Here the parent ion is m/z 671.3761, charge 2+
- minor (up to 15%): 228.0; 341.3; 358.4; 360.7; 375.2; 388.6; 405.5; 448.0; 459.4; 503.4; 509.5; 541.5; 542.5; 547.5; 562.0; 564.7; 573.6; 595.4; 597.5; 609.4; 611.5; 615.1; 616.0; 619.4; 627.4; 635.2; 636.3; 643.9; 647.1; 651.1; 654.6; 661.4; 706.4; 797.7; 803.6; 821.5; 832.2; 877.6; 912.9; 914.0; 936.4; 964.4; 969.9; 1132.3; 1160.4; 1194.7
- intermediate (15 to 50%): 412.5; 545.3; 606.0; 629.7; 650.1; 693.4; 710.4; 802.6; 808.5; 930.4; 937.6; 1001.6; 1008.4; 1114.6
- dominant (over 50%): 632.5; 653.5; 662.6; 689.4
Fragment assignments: 662.6 -> precursor-18^2 | 653.5 -> b6 | 689.4 -> y7 | 632.5 -> y6 | 1114.6 -> y11 | 802.6 -> y8 | 710.4 -> b7 | 545.3 -> y5 | 930.4 -> y9 | 412.5 -> b4 | 1001.6 -> y10 | 693.4 -> b7-17 | 877.6 -> b9-17 | 797.7 -> b8 | 636.3 -> b6-17 | 803.6 -> y8+i | 654.6 -> b6+i | 341.3 -> b3
Suggested sequence: NILAQLGSPSDVK (99%)
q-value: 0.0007; Protein: Glucose-6-phosphate isomerase (M408DRAFT_331938, A0A0C3AW30); Position in protein: 434-446; Taxon: Serendipita vermifera; Order not fixed by the main ion series: N1-I2, P9-K13

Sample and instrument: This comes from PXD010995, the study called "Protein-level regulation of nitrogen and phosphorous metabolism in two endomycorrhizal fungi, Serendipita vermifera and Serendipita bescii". Sample: Serendipita vermifera MAFF 305830. Recorded for this sample: method: 2D LC-MS/MS, LTQ Orbitrap. enzyme=trypsin. MS2 resolution: low (0.5 m/z tolerance).